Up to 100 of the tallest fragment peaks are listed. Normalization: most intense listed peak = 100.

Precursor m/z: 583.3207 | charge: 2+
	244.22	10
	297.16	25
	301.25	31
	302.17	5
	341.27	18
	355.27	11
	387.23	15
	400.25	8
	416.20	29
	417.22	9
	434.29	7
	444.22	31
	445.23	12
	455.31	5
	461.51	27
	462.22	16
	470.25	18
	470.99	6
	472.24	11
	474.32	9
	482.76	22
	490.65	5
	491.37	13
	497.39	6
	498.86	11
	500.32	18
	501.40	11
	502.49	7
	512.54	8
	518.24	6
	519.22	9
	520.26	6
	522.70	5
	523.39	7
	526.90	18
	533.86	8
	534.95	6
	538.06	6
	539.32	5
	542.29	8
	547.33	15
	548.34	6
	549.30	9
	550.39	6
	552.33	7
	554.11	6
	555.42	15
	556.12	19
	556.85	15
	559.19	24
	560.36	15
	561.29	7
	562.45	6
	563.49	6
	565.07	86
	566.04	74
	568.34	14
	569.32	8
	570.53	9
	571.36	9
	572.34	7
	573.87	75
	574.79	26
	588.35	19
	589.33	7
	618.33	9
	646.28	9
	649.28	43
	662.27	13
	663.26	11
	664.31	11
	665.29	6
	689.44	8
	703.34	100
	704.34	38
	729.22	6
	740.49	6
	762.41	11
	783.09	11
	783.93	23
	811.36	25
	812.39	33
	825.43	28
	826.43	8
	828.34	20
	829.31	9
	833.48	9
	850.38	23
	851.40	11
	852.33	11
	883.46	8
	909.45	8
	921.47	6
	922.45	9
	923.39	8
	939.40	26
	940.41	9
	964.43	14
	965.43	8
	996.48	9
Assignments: 244.22 (y2 +PK), 341.27 (y3 +P), 549.30 (y5 +HA), 664.31 (y6 +D), 811.36 (y7 +F), 939.40 (y8 +Q), 526.90 (y9++ +I), 355.27 (b3 +IIQ), 825.43 (b7), 922.45 (b8 +P), 921.47 (y8-H2O), 474.32 (a4), 573.87 (precursor-H2O++), 665.29 (y6 M+1), 826.43 (b7 M+1), 940.41 (y8 M+1)
Possible sequences:
#1 IIQFDHAPPK [99%]
Calculated mass: 1164.6291 Da
Precursor error: -2.0 ppm
Explained intensity: 18%
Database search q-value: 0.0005
From protein: Serine/threonine-protein phosphatase (CHLRE_09g391023v5, A0A2K3DE67)
Protein's organism: Chlamydomonas reinhardtii
Measured neutral mass: 1164.627 Da
Order not shown by the fragments: H6-A7, P9-K10

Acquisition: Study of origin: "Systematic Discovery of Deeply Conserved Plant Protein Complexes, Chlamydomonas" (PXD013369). The sample comes from Chlamydomonas reinhardtii. Conditions of this sample: run type: fraction series; material: whole cells; fraction: 50. Enzymatic digestion was performed using trypsin. Fragmented using CID. Fragments were measured at unit resolution, so match them within 0.5 m/z.